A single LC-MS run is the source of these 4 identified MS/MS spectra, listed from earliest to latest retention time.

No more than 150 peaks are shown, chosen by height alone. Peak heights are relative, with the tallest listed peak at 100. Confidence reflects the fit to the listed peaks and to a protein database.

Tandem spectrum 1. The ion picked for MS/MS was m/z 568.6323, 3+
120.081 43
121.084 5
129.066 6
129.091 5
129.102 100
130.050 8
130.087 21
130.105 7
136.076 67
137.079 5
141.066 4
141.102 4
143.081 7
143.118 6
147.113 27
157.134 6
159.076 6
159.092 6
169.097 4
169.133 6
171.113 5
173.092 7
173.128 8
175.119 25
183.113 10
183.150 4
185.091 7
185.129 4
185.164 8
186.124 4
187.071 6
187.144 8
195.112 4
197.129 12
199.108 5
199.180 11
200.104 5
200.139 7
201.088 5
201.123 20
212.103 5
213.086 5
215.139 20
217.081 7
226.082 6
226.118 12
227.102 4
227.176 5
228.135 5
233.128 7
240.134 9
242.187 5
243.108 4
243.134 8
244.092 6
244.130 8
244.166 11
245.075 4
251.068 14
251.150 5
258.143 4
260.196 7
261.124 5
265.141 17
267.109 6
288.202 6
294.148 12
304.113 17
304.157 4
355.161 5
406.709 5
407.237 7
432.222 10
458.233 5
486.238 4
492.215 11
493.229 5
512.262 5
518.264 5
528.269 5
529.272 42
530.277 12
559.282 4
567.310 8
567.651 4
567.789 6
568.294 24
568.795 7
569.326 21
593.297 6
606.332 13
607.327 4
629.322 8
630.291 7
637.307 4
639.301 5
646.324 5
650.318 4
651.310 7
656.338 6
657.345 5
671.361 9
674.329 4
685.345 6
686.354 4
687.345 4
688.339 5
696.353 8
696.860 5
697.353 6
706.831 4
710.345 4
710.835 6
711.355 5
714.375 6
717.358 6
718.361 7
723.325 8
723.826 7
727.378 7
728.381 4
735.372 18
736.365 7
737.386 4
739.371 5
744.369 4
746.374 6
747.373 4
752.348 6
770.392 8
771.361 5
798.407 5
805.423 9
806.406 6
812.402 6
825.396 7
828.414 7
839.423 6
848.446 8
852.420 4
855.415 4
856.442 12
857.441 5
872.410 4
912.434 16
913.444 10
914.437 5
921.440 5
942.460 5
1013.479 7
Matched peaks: 129.10 y1-H2O; 130.09 y1-NH3; 130.11 y1-H2O isotope; 147.11 y1; 169.13 b3-H2O++; 199.18 a2; 227.18 b2; 294.15 y2; 407.24 y3; 518.26 y4-NH3; 606.33 y5; 717.36 y6-H2O; 735.37 y6; 739.37 y12++; 770.39 b13-H2O++; 839.42 b7-NH3; 848.45 y7; 856.44 b7; 857.44 b7 isotope
Match: LLKENEELEAQIM[+15.9949]K
Certainty: very strong
Alternative assignments: -
PTMs: oxidation on M13
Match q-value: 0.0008

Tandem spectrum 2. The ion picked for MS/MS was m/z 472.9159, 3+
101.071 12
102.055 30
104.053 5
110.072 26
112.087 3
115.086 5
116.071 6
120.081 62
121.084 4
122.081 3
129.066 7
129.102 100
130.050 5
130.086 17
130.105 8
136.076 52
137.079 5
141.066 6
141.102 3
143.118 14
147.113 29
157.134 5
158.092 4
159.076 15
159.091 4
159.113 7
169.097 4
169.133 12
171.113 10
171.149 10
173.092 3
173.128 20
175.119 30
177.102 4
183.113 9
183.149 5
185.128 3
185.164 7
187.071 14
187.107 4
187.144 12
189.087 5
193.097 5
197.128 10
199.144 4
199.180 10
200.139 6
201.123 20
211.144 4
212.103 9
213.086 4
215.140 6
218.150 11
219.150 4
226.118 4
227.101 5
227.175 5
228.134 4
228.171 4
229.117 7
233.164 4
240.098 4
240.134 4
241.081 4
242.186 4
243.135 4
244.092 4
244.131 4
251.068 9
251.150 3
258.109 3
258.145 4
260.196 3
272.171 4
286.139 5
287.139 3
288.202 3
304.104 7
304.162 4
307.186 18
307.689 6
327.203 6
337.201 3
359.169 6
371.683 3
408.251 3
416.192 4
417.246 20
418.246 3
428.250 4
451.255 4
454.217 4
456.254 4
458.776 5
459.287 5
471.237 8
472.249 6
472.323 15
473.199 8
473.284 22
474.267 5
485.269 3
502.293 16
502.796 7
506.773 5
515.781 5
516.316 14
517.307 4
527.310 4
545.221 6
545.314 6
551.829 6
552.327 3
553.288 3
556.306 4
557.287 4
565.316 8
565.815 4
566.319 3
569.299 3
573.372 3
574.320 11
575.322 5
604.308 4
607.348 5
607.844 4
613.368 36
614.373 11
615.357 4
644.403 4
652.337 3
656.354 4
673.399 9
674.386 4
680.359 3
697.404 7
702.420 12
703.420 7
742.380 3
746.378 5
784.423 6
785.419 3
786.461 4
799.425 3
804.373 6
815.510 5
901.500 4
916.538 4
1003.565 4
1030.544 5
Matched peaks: 102.06 immonium E; 104.05 immonium M; 112.09 immonium R-NH3; 120.08 immonium F; 121.08 immonium F isotope; 158.09 y1-NH3; 175.12 y1; 287.14 y2-NH3; 304.16 y2; 307.19 y5++; 307.69 y5++ isotope; 359.17 internal-PNF; 416.19 internal-PNFG; 417.25 y3; 418.25 y3 isotope; 454.22 b4-NH3; 471.24 b4; 516.32 y4; 557.29 b10++; 613.37 y5; 614.37 y5 isotope; 799.43 y7; 804.37 b7
Match: KMPNFGEPVLER
Certainty: very strong
Alternative assignments: -
PTMs: none
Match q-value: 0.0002

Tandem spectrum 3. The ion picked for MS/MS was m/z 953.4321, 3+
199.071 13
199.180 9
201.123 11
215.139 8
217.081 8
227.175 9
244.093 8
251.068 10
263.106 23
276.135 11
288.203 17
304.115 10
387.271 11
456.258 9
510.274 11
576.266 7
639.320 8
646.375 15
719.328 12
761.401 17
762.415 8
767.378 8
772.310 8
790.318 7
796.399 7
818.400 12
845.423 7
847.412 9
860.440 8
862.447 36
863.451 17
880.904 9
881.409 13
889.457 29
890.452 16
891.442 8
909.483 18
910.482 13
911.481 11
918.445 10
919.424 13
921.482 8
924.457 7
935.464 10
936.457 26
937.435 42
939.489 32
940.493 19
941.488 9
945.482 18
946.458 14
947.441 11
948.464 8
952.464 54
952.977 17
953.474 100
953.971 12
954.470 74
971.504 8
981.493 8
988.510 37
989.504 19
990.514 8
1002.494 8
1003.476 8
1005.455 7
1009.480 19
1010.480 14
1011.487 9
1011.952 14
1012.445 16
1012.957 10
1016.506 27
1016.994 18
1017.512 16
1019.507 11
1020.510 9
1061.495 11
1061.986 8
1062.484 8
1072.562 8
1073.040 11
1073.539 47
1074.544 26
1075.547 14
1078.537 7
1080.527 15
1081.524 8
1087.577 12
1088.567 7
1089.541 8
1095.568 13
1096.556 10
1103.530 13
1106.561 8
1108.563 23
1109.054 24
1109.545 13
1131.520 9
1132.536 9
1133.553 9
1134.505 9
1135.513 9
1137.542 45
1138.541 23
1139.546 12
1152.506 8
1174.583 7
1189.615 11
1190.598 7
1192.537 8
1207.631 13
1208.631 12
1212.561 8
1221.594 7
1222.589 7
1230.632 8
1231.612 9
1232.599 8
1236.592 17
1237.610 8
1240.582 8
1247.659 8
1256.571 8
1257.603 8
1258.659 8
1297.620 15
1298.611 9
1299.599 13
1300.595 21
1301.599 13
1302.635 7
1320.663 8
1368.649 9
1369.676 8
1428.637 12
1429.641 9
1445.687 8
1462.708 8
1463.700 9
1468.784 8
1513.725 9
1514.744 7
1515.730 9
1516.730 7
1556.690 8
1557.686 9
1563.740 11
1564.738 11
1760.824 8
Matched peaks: 276.14 b3; 719.33 b8-H2O; 818.40 b9-H2O; 860.44 y8; 880.90 y17++; 881.41 y17++ isotope; 937.44 y18-H2O++; 947.44 parent-H2O+++; 988.51 y9; 1011.95 y19++; 1012.45 y19++ isotope; 1061.50 y20++; 1103.53 y10; 1192.54 y22++; 1222.59 y11-H2O; 1240.58 y11; 1256.57 y24++; 1297.62 y12; 1368.65 y13; 1429.64 parent++; 1515.73 y14; 1516.73 y14 isotope; 1760.82 y17
Match: AFGAGADFVMMGGMFAGHDQSGGELIER
Certainty: strong
Alternative assignments: -
PTMs: none
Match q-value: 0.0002

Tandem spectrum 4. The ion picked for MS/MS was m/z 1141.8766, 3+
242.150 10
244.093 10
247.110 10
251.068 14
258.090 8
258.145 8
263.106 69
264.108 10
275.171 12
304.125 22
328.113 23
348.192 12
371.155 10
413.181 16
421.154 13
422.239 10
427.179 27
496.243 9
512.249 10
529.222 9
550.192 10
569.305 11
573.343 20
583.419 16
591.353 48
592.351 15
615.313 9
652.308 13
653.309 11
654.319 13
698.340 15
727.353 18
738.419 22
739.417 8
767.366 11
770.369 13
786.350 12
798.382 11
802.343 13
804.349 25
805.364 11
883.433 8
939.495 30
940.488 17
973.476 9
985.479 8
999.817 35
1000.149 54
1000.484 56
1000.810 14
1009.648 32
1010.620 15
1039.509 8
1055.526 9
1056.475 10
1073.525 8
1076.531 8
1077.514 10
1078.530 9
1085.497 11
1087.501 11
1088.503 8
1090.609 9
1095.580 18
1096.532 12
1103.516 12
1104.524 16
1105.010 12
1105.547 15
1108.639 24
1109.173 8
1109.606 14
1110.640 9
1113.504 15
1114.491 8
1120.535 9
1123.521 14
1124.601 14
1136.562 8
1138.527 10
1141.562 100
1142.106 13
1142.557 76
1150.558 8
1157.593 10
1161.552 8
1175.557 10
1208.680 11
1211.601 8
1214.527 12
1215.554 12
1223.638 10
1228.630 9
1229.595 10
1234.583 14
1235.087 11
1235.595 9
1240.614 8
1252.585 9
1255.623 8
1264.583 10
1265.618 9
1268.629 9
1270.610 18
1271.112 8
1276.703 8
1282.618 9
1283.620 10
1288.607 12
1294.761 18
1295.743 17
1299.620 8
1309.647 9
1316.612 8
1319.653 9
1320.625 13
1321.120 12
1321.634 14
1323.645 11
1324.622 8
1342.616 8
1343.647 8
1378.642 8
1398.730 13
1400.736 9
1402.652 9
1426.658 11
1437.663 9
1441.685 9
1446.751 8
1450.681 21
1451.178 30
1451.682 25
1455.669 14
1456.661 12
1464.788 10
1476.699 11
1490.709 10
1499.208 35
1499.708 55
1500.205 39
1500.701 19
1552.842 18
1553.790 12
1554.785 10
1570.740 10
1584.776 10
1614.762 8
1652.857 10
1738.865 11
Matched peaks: 258.15 y3-NH3; 275.17 y3; 422.24 y4; 427.18 b4; 569.31 y5; 698.34 y6; 1073.53 y9; 1234.58 y21++; 1235.09 y21++ isotope; 1235.60 y21++ 2nd isotope; 1320.63 y23++; 1321.12 y23++ isotope; 1450.68 y25++; 1451.18 y25++ isotope; 1451.68 y25++ 2nd isotope; 1490.71 y26-NH3++; 1499.21 y26++; 1499.71 y26++ isotope; 1500.21 y26++ 2nd isotope; 1500.70 y26++ 3rd isotope; 1570.74 b15-NH3
Match: VPDDPPYTAFLGNLSYDVDRDDIFEFFAGK
Certainty: strong
Alternative assignments: -
PTMs: none
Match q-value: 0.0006

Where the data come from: Species of origin: Pocillopora acuta. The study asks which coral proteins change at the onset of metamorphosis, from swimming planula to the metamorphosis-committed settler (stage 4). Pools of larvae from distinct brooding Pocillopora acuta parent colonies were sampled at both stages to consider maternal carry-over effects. Proteolytic enzyme: trypsin. Recorded with HCD fragmentation (instrument: Q Exactive HF).